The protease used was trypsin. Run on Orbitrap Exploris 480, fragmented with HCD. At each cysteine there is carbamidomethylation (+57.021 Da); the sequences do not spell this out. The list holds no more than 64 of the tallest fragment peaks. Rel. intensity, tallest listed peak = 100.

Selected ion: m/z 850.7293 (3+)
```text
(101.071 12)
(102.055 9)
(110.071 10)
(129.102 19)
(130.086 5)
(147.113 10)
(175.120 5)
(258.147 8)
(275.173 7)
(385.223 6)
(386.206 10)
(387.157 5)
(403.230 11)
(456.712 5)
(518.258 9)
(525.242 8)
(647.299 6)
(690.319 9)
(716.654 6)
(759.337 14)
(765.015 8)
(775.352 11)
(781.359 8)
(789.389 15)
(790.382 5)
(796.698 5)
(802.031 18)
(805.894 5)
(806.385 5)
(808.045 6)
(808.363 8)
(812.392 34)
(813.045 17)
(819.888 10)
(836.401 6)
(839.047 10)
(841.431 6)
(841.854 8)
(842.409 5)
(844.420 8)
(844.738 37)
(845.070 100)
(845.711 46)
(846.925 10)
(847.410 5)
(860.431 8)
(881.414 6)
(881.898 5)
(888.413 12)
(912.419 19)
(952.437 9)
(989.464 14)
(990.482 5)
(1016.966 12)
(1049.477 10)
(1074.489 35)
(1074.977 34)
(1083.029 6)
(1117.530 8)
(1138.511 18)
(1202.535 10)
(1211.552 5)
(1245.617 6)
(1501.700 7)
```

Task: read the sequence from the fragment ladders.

The precursor's neutral mass is 2549.166 Da, given m/z 850.7293 and charge 3+.

y ladder as read from the C-terminus, with water plus a proton (19.018) as the base:
y1 147.113: +128.095 = K
y2 275.173: +128.060 = Q
y3 403.230: +128.057 = Q
y4 518.258: +115.028 = D
y5 647.299: +129.041 = E
y6 775.352: +128.053 = Q
y7 912.419: +137.067 = H
y8 1049.477: +137.058 = H
Step from the final y ion to the whole peptide (MH+): 1500.70 = unidentified residues

Take a proton (1.007) as the start and read the b series from the N-terminus:
b(n) 387.157: +386.150 = unidentified residues
b(n) 690.319: +303.162 = perhaps F + R (order unknown)
b(n) 789.389: +99.070 = V
b(n) 860.431: +71.042 = A
b(n) 989.464: +129.033 = E
b(n) 1117.530: +128.066 = Q
b(n) 1501.700: +384.170 = unidentified residues

These singly charged ions give only part of the sequence: (386.150 Da)(303.162 Da)VAEQ(384.170 Da)HHQEDQQK.

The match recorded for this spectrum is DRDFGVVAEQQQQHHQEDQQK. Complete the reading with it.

386.150: DRD, 386.155 by calculation
303.162: FGV, 303.158 by calculation
384.170: QQQ, 384.176 by calculation
Calculated mass 2549.164 Da; observed 2549.166 Da.

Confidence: 99%
Fragment matches: 101.071 -> imm. Q, 102.055 -> imm. E, 110.071 -> imm. H, 129.102 -> y1-H2O, 130.086 -> y1-NH3, 147.113 -> y1, 258.147 -> y2-NH3, 275.173 -> y2, 386.206 -> y3-NH3, 387.157 -> b3, 403.230 -> y3, 456.712 -> y7 2+, 518.258 -> y4, 525.242 -> y8 2+, 647.299 -> y5, 690.319 -> b6, 775.352 -> y6, 781.359 -> y12 2+, 789.389 -> b7, 812.392 -> y20 3+, 819.888 -> b14 2+, 842.409 -> b8-H2O, 860.431 -> b8, 888.413 -> b15 2+, 912.419 -> y7, 952.437 -> b16 2+, 989.464 -> b9, 1016.966 -> b17 2+, 1049.477 -> y8, 1074.489 -> b18 2+, 1117.530 -> b10, 1138.511 -> b19 2+, 1202.535 -> b20 2+, 1501.700 -> b13